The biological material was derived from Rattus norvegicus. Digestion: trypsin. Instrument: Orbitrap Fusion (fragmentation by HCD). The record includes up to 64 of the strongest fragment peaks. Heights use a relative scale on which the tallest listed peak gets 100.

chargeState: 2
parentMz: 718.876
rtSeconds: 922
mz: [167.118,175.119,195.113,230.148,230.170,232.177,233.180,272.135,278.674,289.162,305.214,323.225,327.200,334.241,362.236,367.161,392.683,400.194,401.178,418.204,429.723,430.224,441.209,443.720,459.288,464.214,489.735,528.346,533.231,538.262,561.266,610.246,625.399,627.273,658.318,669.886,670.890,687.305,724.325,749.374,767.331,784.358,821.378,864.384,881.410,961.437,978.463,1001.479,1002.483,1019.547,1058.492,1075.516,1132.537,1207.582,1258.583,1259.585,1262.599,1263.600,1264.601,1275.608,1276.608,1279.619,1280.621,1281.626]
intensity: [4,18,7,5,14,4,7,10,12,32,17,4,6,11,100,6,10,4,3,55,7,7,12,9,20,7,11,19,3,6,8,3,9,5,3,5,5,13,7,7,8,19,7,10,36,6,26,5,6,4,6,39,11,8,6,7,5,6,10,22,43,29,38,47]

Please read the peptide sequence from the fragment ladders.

Taking the precursor at m/z 718.876 with its charge of 2+, we get a neutral mass of 1435.737 Da.

y series read C-terminus first; origin at water plus a proton (19.018):
y1 175.119: +156.101 = R
y2 289.162: +114.043 = N
y3 418.204: +129.042 = E
y4 533.231: +115.027 = D
y6 687.305: +154.074 = a gap (could be G + P, in either order)
y7 784.358: +97.053 = P
y8 881.410: +97.052 = P
y9 978.463: +97.053 = P
y10 1075.516: +97.053 = P
Difference between MH+ and the last y ion: 361.23 = G with the terminal +304.21

Starting from a proton (1.007), the b series reads from the N-terminus:
b1 362.236: +361.229 = G with the terminal +304.21
b2 459.288: +97.052 = P
b(n) 1019.547: +560.259 = an unread stretch
What is left from the last b ion to MH+ less water: 399.19 = an unread stretch

Reading, N- to C-terminus: [TMTpro]-GPPPP{154.074}DENR (unresolved stretches are given as masses).

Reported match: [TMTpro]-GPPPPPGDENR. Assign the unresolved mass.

Gap 154.074 -> PG (154.074)
The peptide's calculated mass is 1435.738 Da.

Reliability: high, 99%
What each peak is:
167.118: internal-PP-CO
175.119: y1
195.113: internal-PP
272.135: y2-NH3
289.162: y2
305.214: whole tag
334.241: a1
362.236: b1
367.161: internal-PPGD
392.683: y7^2
400.194: y3-H2O
401.178: y3-NH3
418.204: y3
441.209: y8^2
459.288: b2
464.214: internal-PPPGD
489.735: y9^2
528.346: a3
533.231: y4
538.262: y10^2
561.266: internal-PPPPGD
610.246: internal-PPGDEN
687.305: y6
767.331: y7-NH3
784.358: y7
864.384: y8-NH3
881.410: y8
961.437: y9-NH3
978.463: y9
1019.547: b8
1058.492: y10-NH3
1075.516: y10